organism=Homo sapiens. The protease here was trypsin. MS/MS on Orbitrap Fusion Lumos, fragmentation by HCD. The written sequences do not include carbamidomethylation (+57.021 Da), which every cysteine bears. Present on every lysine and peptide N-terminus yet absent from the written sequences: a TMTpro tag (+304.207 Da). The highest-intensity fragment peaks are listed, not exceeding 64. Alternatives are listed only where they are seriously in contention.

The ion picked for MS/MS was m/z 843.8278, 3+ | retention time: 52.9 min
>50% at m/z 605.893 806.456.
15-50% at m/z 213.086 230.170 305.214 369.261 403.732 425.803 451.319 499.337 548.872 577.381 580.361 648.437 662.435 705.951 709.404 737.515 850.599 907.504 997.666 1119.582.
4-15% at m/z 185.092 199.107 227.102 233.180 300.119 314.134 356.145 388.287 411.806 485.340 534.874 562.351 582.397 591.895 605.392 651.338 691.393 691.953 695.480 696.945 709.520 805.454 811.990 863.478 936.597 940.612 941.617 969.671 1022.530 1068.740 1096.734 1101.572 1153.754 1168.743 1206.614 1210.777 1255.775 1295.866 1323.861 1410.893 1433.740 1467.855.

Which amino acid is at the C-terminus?
The residue is lysine (K).

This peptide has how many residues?
Peptide length = 15 residues.

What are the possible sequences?
KIFVGGLSPDTPEEK
Estimated confidence: 0.99
Could also be: none found

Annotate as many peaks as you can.
451.319 is y1 +K, 580.361 is y2 +E, 709.404 is y3 +E, 806.456 is y4 +P, 403.732 is y4++, 907.504 is y5 +T, 1022.530 is y6 +D, 1119.582 is y7 +P, 1206.614 is y8 +S, 1433.740 is y11 +GGL, 737.515 is b1 +K, 369.261 is b1++, 850.599 is b2 +I, 425.803 is b2++, 997.666 is b3 +F, 499.337 is b3++, 1096.734 is b4 +V, 548.872 is b4++, 1153.754 is b5 +G, 577.381 is b5++, 1210.777 is b6 +G, 605.893 is b6++, 1323.861 is b7 +L, 662.435 is b7++, 1410.893 is b8 +S, 705.951 is b8++, 811.990 is b10++ +PD, 562.351 is y2-H2O, 691.393 is y3-H2O, 1101.572 is y7-H2O, 696.945 is b8-H2O++, 709.520 is a1, 969.671 is a3, 1068.740 is a4, 1295.866 is a7, 185.092 is int SP, 199.107 is int TP, 213.086 is int PD, 227.102 is int PE, 300.119 is int SPD, 314.134 is int PDT, 356.145 is int PEE, 305.214 is cleaved tag

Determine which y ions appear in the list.
y1, y2, y3, y4, y5, y6, y7, y8 and y11.

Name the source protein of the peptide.
Heterogeneous nuclear ribonucleoprotein D0 (HNRNPD, Q14103), residues 183 to 197.